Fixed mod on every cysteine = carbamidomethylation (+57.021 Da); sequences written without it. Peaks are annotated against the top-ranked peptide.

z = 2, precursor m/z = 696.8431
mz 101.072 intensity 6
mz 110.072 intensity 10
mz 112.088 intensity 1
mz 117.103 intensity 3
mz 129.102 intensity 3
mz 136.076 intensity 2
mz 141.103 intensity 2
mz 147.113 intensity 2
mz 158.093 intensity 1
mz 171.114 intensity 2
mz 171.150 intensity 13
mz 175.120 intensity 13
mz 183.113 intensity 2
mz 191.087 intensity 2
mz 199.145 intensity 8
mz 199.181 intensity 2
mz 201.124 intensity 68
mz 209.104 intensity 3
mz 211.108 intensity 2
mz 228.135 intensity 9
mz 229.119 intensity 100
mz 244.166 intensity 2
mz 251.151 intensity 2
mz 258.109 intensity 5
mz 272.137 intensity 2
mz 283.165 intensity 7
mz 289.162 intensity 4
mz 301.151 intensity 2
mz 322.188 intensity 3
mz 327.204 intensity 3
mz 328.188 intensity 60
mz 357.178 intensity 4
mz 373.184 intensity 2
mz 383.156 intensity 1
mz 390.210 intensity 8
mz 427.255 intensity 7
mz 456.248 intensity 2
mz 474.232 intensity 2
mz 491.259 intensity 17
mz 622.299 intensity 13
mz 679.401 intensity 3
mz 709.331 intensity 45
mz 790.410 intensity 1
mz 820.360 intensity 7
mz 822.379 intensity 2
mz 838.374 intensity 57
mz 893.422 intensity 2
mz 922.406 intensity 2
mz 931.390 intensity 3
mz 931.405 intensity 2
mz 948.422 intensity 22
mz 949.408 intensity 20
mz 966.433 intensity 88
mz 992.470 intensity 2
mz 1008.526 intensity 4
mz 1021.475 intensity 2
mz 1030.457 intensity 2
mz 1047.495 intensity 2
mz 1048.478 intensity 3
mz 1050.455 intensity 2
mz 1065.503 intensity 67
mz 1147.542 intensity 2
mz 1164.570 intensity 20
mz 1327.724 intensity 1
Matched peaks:
  101.072 immonium Q
  112.088 immonium R-NH3
  158.093 y1-NH3
  171.150 internal VV-CO
  175.120 y1
  199.145 internal VV
  201.124 a2
  211.108 b2-H2O
  228.135 internal VQ
  229.119 b2
  258.109 internal QE
  272.137 y2-NH3
  289.162 y2
  327.204 internal VVQ
  328.188 b3
  357.178 internal VQE
  373.184 y3-NH3
  390.210 y3
  427.255 b4
  456.248 internal VVQE
  474.232 y4-NH3
  491.259 y4
  622.299 y5
  709.331 y6
  820.360 y7-H2O
  838.374 y7
  948.422 y8-H2O
  949.408 y8-NH3
  966.433 y8
  1047.495 y9-H2O
  1048.478 y9-NH3
  1065.503 y9
  1147.542 y10-NH3
  1164.570 y10
Leading candidate: DIVVQESMTTNR
Match confidence: 99%
Runners-up: none in contention
Modifications: none
Share of listed intensity explained: 90%
Protein: Inosamine-phosphate amidinotransferase 1 (strB1, A0ABY3ZDF8)
Protein's organism: Streptomyces rimosus
Residues the ladder does not order: D1-I2

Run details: Species: Streptomyces rimosus subsp. rimosus. Sample conditions: material: cells. Digestion was done with trypsin. The experiment used Q Exactive HF as its mass spectrometer. Charge deconvolution was applied to those fragments whose charge was readable.